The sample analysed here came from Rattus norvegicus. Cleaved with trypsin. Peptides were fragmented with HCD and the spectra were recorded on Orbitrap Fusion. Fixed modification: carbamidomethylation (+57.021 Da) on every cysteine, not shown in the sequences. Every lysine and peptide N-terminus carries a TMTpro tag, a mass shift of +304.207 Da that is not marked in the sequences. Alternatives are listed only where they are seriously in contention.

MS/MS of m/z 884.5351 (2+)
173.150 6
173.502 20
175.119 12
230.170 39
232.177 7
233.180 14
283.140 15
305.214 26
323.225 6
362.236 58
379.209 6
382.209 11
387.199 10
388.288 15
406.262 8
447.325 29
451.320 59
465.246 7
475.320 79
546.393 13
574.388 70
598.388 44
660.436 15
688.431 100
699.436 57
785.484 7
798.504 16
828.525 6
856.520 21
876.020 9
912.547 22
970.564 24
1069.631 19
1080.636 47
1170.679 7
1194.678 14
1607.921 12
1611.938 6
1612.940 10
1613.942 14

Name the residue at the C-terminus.
K = lysine.

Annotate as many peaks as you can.
| m/z | ion |
|---|---|
| 451.32 | y1 |
| 598.39 | y2 |
| 699.44 | y3 |
| 798.50 | y4 |
| 912.55 | y5 |
| 1080.64 | y7 |
| 1194.68 | y8 |
| 362.24 | b1 |
| 475.32 | b2 |
| 574.39 | b3 |
| 688.43 | b4 |
| 785.48 | b5 |
| 856.52 | b6 |
| 970.56 | b7 |
| 1069.63 | b8 |
| 1170.68 | b9 |
| 447.33 | a2 |
| 546.39 | a3 |
| 660.44 | a4 |
| 828.53 | a6 |
| 876.02 | prec-NH3++ |
| 283.14 | NPA internal |
| 382.21 | VNPA internal |
| 305.21 | intact tag |

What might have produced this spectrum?
GLVNPANVTFK (99%)

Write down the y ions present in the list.
y1, y2, y3, y4, y5, y7 and y8.

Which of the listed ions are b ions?
b1, b2, b3, b4, b5, b6, b7, b8 and b9.